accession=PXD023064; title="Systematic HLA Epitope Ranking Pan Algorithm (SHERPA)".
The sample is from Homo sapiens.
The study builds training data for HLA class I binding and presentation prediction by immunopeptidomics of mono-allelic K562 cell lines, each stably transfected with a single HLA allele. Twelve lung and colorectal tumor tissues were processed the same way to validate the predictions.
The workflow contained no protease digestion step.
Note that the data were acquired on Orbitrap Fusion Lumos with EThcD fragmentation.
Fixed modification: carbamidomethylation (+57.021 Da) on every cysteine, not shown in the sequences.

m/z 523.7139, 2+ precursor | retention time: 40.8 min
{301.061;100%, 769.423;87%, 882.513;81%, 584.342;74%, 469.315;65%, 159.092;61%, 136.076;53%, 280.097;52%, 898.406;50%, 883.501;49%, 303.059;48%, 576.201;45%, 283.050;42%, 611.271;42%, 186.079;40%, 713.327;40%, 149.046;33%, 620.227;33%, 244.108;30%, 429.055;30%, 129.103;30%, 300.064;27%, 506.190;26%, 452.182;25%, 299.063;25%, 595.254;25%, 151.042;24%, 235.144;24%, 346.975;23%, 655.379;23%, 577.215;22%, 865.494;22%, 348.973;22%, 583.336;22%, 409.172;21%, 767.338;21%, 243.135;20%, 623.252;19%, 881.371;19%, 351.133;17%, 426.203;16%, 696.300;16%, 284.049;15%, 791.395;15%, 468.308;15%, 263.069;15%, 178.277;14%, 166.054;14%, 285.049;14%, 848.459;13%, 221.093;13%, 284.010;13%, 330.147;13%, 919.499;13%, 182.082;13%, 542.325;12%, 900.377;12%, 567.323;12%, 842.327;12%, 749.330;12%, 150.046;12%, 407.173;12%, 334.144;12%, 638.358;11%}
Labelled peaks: y1 +M(ox) 166.054; y2 +N 280.097; y3 +A 351.133; y4 +T 452.182; z7 842.327; b4 409.172; b5 +W 595.254; b6 +T 696.300; b7 +A 767.338; c4 426.203; c6 +WT 713.327; c8 +AN 898.406; y2-NH3 263.069; z5+H 623.252; b3-H2O 334.144; b7-H2O 749.330; c5-H 611.271; int YGW 407.173; imm Y 136.076; imm W 159.092
Putative peptide: STYGWTANM(ox), 99%
PTMs: oxidation on M9
Chemical formula: C45H63N11O16S
Precursor error: -4.1 ppm
Backbone bonds with an ion: 6 of 8
Measured neutral mass: 1045.413 Da